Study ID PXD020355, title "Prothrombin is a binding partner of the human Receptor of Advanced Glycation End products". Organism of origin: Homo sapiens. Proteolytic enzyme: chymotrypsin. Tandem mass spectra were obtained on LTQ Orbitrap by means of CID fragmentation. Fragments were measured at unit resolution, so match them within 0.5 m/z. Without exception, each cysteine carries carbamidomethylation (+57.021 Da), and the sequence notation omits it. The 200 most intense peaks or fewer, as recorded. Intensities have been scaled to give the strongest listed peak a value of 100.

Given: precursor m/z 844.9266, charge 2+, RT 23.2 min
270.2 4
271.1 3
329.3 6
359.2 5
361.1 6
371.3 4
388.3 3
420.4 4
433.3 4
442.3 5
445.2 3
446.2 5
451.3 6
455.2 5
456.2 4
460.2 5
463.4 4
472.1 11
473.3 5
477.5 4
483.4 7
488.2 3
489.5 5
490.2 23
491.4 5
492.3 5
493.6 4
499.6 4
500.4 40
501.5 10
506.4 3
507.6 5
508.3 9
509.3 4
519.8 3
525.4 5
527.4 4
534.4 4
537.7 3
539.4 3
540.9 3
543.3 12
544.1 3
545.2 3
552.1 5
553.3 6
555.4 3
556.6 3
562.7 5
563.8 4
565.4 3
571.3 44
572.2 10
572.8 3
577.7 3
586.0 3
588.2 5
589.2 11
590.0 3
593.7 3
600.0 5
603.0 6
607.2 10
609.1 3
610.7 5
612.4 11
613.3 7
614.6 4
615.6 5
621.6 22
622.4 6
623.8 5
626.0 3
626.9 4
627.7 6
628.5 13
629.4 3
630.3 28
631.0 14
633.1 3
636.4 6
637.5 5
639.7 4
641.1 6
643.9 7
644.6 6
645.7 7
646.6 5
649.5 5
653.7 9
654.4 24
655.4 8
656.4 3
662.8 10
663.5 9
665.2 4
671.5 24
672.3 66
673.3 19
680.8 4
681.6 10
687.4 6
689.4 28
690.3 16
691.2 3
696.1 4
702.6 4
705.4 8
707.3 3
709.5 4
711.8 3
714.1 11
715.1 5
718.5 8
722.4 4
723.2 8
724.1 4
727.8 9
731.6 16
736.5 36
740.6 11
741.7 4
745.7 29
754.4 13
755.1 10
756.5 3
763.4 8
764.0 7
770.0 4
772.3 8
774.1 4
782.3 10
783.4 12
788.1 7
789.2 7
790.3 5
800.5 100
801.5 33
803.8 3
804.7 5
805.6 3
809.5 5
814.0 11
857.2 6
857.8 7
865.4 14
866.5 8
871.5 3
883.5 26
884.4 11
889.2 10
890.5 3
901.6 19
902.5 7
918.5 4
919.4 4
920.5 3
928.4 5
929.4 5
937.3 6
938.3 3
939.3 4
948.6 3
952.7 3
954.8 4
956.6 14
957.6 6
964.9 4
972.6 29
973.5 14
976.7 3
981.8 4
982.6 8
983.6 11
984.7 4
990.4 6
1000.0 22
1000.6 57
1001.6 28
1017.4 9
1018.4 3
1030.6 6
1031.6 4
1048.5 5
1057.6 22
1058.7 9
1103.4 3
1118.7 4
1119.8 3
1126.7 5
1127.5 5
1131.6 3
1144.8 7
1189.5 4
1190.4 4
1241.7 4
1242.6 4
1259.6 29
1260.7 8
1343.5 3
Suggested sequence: RITEATKTVGSDTFY, probability 0.99
Modifications: none | Formula: C74H117N19O26 | Calculated mass: 1687.8417 Da | Precursor mass error: -1.8 ppm | Matched intensity: 43%
Peak assignments: b2 (270.2), b3 (371.3), b4 (500.4), b4 iso1 (501.5), a5 (543.3), y4 (545.2), b5-H2O (553.3), b5 (571.3), b5 iso1 (572.2), b12^2+ (630.3), b6-H2O (654.4), b6 (672.3), b6 iso1 (673.3), y6 (689.4), y6 iso1 (690.3), b14^2+ (754.4), b7-NH3 (783.4), b7 (800.5), b7 iso1 (801.5), b8-H2O (883.5), y8 (889.2), b8 (901.6), b8 iso1 (902.5), a9 (972.6), b9-NH3 (983.6), b9-NH3 iso1 (984.7), b9 (1000.6), b9 iso1 (1001.6), y9 (1017.4), y9 iso1 (1018.4), b10 (1057.6), b10 iso1 (1058.7), b11-H2O (1126.7), y11 (1189.5), b12-H2O (1241.7), b12 (1259.6), b12 iso1 (1260.7)